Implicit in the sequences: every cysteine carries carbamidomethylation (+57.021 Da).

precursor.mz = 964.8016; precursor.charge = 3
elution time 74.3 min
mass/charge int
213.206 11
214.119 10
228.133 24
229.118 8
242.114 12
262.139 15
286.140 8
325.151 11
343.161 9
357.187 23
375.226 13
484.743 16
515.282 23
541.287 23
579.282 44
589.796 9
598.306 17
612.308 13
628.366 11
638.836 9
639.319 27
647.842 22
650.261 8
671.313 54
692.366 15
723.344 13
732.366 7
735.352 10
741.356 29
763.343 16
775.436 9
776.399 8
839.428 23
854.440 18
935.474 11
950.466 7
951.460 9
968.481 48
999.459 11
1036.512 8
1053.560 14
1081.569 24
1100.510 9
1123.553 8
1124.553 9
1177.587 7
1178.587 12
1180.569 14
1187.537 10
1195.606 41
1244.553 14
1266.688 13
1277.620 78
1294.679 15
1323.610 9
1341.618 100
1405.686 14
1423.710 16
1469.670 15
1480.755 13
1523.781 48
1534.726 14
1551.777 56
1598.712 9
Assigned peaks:
mz,ion
262.139,y2 +DK
375.226,y3 +L
579.282,y5 +GM(+15.99)
692.366,y6 +I
839.428,y7 +F
999.459,y8 +C
1100.510,y9 +T
1187.537,y10 +S
1244.553,y11 +G
1341.618,y12 +P
671.313,y12^2+
1469.670,y14 +GA
735.352,y14^2+
1598.712,y15 +E
357.187,b3 +EAR
612.308,b6 +PGT
741.356,b7 +E
854.440,b8 +L
968.481,b9 +N
484.743,b9^2+
1081.569,b10 +L
541.287,b10^2+
1195.606,b11 +N
598.306,b11^2+
1294.679,b12 +V
647.842,b12^2+
1423.710,b13 +E
1480.755,b14 +G
1551.777,b15 +A
776.399,b15^2+
515.282,y5-64
628.366,y6-64
775.436,y7-64
1036.512,y9-64
1123.553,y10-64
1180.569,y11-64
1277.620,y12-64
1323.610,y12-18
723.344,b7-18
950.466,b9-18
951.460,b9-17
1177.587,b11-18
1178.587,b11-17
589.796,b11-17^2+
638.836,b12-18^2+
639.319,b12-17^2+
1405.686,b13-18
732.366,b14-17^2+
1534.726,b15-17
1266.688,a12
1523.781,a15
214.119,int. NV
228.133,int. LN
229.118,int. VE
242.114,int. PGS
286.140,int. VEG
325.151,int. NVE-18
343.161,int. NVE
650.261,int. PGSTCF
1124.553,y10-64 iso1
Possible sequences:
  EARPGTELNLNVEGAPGSTCFIGM(+15.99)LDK [99%]
Formula: C122H198N34O43S2
Precursor error: +1.3 ppm
Cleavages seen: 20 of 26
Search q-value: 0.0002
Measured neutral mass: 2891.383 Da
Stretches of unproven order: E1-R3, P4-T6, G23-M24, D26-K27

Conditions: The analysed material came from Dreissena polymorpha. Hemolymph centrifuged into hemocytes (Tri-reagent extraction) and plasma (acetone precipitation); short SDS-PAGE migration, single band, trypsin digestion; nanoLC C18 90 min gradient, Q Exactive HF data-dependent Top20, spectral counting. The proteins were cleaved with trypsin. Mass spectrometer: Q Exactive HF.